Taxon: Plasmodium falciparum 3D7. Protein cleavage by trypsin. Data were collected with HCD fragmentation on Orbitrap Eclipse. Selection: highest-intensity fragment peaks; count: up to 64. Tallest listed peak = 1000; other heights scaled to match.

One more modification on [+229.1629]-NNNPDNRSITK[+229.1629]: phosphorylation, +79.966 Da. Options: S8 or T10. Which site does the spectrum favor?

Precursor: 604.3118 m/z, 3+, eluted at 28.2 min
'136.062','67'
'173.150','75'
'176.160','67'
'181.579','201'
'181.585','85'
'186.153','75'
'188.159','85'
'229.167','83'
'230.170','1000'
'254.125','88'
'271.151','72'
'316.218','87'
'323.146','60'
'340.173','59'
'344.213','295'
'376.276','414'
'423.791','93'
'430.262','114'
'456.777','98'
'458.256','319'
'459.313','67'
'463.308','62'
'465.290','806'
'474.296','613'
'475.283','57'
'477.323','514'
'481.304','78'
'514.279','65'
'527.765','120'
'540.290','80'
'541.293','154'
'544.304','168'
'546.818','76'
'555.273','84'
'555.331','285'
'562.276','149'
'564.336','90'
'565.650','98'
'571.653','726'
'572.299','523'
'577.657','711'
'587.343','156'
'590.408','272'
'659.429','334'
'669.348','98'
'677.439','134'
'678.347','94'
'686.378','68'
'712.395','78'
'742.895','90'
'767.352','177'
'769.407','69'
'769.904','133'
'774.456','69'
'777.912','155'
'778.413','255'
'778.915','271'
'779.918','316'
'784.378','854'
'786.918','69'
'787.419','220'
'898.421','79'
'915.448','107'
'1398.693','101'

A fit to y2 at 477.323 and y3 at 590.408 is obtained with S8 and not with T10. So it is S8: [+229.1629]-NNNPDNRS[+79.9663]ITK[+229.1629].

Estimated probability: 99%
Peak annotations: tag ion (230.170), internal NR (271.151), a1 (316.218), b1 (344.213), y1 (376.276), a2 (430.262), b2 (458.256), y2-H2O (459.313), y6-H3PO4(2+) (465.290), y2 (477.323), y6(2+) (514.279), b7(2+) (527.765), a3 (544.304), b3-NH3 (555.273), b8-H3PO4(2+) (562.276), precursor-H3PO4(3+) (571.653), b3 (572.299), y3 (590.408), y4-H3PO4 (659.429), b4 (669.348), b5-NH3 (767.352), b5 (784.378), b6 (898.421)